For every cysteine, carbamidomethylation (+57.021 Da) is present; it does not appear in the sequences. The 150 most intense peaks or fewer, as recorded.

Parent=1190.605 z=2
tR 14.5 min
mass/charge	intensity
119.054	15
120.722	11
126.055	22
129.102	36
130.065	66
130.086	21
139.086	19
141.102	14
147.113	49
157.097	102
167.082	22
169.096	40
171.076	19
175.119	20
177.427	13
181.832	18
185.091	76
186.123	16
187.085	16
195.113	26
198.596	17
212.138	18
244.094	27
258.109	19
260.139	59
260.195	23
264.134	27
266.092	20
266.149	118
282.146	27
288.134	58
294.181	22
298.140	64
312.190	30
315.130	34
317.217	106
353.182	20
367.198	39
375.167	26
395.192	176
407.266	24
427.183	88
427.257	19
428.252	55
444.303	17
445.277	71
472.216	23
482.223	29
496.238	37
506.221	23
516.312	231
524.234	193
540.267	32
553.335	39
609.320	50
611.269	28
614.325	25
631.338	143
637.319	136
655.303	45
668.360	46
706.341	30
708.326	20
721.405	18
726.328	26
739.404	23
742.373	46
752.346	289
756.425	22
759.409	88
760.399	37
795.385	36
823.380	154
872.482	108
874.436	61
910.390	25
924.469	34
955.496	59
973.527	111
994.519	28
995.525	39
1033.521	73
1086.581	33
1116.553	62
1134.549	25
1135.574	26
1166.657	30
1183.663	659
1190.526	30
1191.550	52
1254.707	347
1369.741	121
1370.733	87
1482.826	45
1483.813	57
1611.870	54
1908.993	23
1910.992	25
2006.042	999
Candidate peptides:
- TWSPPAEELDAPLTLQDAQGLK, 0.99
Share of listed intensity explained: 73%
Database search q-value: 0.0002
Stretches of unproven order: T1-W2, P5-E7, P12-L13
Peak labels: y(19) at 2006.042 | y(11) at 1183.663 | y(12) at 1254.707 | y(5) at 516.312 | PPAEE internal at 524.234 | PPAE internal at 395.192 | y(6) at 631.338 | PPAEEL internal at 637.319 | y(13) at 1369.741 | PPA internal at 266.149 | y(9) at 973.527 | y(8) at 872.482 | y(3) at 317.217 | SP-CO internal at 157.097 | PAEE internal at 427.183 | y(7) at 759.409 | y(13) iso1 at 1370.733 | SP internal at 185.091 | y(4) at 445.277 | PAE internal at 298.140 | a(2) at 260.139 | b(2) at 288.134 | y(4)-NH3 at 428.252 | y(15) at 1611.870 | y(1) at 147.113 | PLTLQD internal at 668.360 | y(7)-NH3 at 742.373 | y(14) at 1482.826 | PA internal at 169.096 | PLTLQ internal at 553.335 | y(1)-H2O at 129.102 | QDA internal at 315.130 | PAEEL internal at 540.267 | PLT internal at 312.190 | y(11)-NH3 at 1166.657 | y(19)-H2O++ at 994.519 | SPP internal at 282.146 | SPP-H2O internal at 264.134 | QD internal at 244.094 | b(3) at 375.167 | PP internal at 195.113 | y(6)-NH3 at 614.325 | y(2) at 260.195 | b(4) at 472.216 | y(18) at 1908.993 | PLT-H2O internal at 294.181 | SP-H2O internal at 167.082 | y(1)-NH3 at 130.086 | SPPA internal at 353.182 | PA-CO internal at 141.102

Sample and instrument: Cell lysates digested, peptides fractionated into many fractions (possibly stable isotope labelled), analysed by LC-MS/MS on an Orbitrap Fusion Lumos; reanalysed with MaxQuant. The sample: material: cells. Enzyme used for proteolysis: trypsin. These spectra were measured on Orbitrap Fusion Lumos.